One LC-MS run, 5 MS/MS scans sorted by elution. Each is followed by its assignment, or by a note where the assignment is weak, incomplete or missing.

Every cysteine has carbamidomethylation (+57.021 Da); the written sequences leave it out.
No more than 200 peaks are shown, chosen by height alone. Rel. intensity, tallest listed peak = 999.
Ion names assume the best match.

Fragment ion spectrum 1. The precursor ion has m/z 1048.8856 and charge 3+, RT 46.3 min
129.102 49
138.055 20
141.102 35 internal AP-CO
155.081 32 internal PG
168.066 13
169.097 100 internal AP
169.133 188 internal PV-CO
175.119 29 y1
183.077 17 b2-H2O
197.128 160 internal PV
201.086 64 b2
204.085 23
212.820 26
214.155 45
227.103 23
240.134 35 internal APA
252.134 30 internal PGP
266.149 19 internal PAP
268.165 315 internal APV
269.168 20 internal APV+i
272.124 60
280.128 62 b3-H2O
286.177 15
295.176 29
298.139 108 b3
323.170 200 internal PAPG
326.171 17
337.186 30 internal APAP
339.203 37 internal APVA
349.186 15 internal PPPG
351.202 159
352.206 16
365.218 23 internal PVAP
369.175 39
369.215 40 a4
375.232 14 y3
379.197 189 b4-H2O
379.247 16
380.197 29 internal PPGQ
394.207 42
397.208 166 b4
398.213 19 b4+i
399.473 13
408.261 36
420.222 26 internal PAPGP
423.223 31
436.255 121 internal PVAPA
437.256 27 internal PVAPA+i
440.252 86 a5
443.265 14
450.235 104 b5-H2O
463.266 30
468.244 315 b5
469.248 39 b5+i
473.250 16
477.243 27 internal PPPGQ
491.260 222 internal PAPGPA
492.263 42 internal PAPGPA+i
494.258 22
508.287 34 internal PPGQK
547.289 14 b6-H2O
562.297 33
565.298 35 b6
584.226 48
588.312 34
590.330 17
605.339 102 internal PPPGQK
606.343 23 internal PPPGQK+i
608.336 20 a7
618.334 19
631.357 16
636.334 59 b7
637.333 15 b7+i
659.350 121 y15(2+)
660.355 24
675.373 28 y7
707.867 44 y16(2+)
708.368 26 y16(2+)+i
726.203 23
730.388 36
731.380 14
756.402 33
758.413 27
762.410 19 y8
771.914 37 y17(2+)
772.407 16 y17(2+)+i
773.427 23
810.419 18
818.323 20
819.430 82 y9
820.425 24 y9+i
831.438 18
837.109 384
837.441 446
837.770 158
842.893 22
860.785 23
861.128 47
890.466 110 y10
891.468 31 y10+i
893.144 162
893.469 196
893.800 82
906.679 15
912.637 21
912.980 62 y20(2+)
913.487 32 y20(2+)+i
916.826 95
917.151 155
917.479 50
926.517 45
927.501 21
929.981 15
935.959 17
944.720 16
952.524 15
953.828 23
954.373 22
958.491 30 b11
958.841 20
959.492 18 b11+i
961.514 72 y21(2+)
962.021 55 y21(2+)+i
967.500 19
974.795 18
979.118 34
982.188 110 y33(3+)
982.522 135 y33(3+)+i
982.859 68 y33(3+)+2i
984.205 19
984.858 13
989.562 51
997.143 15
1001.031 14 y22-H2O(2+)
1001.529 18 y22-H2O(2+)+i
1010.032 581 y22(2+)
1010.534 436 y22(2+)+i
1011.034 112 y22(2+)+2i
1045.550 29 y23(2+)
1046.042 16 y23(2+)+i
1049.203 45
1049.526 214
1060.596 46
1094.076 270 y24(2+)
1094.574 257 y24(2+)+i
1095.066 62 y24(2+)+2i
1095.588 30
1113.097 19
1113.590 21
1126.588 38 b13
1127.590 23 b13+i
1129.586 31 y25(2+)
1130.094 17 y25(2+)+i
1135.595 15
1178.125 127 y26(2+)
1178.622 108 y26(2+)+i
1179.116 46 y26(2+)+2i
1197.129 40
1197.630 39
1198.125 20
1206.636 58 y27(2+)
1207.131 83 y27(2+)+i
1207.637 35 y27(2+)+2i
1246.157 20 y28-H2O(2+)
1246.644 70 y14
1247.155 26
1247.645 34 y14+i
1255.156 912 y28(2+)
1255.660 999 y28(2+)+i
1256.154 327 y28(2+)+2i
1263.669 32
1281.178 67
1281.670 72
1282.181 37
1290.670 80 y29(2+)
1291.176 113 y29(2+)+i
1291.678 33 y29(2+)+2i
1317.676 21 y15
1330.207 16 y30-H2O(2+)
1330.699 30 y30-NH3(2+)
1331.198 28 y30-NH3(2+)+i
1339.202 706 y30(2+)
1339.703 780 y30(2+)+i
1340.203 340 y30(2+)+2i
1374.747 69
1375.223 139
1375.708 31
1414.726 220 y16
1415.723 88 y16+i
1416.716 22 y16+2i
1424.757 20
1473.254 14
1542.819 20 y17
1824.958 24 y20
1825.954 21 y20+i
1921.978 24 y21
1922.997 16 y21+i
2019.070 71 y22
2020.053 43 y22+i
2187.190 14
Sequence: EAPVAPAPGPAPAPPPGQKPAGEAVAGSGSGVLSR [0.99]

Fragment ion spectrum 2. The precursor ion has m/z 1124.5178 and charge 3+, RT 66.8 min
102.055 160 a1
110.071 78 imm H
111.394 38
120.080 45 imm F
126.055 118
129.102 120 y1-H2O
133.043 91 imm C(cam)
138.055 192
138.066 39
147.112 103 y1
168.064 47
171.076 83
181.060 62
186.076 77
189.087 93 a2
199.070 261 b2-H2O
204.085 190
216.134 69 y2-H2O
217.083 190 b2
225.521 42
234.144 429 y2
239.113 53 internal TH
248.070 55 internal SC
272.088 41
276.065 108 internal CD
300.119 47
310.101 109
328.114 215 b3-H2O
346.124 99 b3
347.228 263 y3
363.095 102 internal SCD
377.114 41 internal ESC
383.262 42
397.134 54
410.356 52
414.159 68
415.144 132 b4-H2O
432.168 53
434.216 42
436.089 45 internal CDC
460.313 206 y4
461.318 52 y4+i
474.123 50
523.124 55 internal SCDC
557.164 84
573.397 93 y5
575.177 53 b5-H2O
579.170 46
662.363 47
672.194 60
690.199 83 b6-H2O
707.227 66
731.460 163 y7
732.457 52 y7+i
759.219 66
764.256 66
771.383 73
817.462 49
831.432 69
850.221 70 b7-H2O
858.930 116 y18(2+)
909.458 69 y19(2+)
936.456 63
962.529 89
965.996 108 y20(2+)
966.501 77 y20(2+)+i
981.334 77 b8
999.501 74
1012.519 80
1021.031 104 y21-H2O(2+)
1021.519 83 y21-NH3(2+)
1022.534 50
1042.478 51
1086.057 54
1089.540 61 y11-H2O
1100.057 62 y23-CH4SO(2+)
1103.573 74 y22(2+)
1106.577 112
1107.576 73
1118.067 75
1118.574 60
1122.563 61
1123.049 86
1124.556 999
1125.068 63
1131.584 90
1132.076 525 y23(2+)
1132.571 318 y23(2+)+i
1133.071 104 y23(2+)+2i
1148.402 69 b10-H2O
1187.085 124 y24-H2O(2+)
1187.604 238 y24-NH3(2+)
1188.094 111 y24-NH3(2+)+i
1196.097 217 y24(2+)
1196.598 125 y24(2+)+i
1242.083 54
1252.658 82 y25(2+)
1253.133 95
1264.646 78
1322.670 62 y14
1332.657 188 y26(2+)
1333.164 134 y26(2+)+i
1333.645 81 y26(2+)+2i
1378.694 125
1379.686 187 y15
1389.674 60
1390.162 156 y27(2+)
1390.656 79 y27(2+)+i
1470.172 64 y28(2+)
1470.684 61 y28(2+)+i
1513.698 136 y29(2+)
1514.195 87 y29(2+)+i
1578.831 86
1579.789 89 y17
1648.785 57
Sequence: ESESCDCLQGFQLTHSLGGGTGS[+27.9949]GM[+15.9949]GTLLISK [0.65]; or ESESCDCLQGFQLTHSLGGGT[+27.9949]GSGM[+15.9949]GTLLISK [0.20]
Too few site-determining ions to place the modification firmly.

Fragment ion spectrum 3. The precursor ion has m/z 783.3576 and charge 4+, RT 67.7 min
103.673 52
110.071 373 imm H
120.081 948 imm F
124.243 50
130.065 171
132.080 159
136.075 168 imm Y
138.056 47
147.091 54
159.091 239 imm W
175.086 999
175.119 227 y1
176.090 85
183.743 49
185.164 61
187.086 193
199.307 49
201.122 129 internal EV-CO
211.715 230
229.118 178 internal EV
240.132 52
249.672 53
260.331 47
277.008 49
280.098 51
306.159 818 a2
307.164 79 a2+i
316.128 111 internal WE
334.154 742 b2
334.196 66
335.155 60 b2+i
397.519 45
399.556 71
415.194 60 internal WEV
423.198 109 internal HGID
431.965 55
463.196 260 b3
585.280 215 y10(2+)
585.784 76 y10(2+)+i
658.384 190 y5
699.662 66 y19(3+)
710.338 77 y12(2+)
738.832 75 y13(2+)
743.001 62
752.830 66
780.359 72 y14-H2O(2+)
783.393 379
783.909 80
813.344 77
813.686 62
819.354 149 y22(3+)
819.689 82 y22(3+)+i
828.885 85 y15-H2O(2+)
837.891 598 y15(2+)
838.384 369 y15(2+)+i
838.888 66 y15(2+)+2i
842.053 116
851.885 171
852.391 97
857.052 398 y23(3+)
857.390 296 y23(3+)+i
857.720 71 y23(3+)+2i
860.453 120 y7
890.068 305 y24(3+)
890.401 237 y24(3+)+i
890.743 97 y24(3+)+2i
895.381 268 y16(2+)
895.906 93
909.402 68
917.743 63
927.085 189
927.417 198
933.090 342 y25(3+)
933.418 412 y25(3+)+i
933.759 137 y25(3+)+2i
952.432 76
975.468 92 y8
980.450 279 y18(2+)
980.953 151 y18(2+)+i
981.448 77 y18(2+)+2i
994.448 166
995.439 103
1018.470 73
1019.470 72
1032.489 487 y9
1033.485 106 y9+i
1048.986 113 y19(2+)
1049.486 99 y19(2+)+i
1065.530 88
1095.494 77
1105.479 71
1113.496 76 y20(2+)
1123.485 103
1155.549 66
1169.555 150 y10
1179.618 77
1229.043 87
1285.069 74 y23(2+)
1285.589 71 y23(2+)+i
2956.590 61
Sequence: FWEVIS[+27.9949]DEHGIDPTGSYHGDSDLQLER [0.80]

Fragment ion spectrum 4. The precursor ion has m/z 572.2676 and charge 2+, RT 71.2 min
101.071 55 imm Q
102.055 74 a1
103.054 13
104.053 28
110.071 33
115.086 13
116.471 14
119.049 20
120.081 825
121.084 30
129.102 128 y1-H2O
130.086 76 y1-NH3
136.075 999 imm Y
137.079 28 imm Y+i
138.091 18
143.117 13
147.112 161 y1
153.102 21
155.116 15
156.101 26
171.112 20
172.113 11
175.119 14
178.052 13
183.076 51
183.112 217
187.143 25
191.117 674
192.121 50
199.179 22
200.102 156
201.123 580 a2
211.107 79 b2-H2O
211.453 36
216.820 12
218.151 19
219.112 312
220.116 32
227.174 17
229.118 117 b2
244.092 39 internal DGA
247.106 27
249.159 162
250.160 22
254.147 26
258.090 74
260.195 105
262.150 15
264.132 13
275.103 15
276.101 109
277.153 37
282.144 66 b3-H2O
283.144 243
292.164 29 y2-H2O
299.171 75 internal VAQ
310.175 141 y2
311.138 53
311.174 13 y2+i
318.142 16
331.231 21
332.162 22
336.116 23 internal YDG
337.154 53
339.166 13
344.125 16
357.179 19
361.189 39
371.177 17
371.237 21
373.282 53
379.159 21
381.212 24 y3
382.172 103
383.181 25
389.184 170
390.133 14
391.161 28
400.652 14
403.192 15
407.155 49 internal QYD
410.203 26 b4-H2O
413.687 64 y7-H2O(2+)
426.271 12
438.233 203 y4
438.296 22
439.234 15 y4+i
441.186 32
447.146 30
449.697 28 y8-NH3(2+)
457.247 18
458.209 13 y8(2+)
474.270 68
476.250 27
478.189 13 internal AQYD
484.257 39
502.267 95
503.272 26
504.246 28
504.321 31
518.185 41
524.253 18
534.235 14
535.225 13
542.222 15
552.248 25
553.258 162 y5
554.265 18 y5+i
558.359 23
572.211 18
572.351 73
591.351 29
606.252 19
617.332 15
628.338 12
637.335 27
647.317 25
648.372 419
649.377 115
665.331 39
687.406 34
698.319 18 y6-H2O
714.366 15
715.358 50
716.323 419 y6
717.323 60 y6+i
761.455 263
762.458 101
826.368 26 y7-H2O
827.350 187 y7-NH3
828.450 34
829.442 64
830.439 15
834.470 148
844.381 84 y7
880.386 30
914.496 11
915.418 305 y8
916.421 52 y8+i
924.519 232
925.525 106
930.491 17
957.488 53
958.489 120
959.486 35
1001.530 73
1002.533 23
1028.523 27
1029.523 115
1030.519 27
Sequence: EVAQYDGAYK [0.99]

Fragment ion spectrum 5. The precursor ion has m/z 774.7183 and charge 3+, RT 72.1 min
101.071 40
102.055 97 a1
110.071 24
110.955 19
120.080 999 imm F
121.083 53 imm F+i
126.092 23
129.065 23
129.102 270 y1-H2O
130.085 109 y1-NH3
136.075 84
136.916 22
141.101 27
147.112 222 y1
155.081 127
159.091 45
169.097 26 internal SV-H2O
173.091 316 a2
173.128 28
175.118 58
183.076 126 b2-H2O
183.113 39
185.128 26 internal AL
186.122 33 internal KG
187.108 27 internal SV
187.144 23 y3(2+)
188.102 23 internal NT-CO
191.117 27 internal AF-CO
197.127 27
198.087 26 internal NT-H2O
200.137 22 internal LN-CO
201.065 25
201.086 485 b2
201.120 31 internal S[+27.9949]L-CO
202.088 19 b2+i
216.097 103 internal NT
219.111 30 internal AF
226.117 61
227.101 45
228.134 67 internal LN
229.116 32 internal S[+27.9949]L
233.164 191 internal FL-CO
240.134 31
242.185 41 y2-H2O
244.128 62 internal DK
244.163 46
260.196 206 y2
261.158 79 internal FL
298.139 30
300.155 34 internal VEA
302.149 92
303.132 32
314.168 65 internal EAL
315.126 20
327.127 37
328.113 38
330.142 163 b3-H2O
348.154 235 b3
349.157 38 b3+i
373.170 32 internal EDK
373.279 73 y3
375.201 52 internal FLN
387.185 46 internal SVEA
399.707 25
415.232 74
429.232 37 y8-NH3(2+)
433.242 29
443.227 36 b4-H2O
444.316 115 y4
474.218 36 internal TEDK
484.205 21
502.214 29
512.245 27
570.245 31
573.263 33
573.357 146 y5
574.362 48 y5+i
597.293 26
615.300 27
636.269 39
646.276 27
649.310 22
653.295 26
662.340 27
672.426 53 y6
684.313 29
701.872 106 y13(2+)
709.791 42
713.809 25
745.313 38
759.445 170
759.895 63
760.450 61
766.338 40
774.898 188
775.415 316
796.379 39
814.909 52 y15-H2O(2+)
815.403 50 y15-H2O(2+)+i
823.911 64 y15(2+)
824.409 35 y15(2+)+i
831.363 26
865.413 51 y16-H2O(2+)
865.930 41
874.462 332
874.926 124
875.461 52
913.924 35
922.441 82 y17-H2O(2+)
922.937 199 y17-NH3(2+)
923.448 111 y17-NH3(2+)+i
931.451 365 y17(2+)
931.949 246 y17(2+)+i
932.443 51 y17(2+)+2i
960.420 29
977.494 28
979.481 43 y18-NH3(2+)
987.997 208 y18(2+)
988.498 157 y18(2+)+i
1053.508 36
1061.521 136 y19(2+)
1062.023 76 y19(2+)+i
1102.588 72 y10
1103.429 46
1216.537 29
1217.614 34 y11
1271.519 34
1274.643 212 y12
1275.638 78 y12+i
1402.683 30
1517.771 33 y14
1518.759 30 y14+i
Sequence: EAFLNTEDKGDS[+27.9949]LDSVEALIK [0.85]

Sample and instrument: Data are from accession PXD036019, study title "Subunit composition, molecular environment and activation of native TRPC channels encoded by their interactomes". The study covers Mus musculus and Rattus norvegicus. Conditions of this sample: material: brain plasma membrane-enriched fraction; genotype: TRPC1 knockout; treatment: affinity purification with anti-TRPC1 antibodies (1A+1B); extract: solubilised in ComplexioLyte CL-91. Proteolysis: trypsin.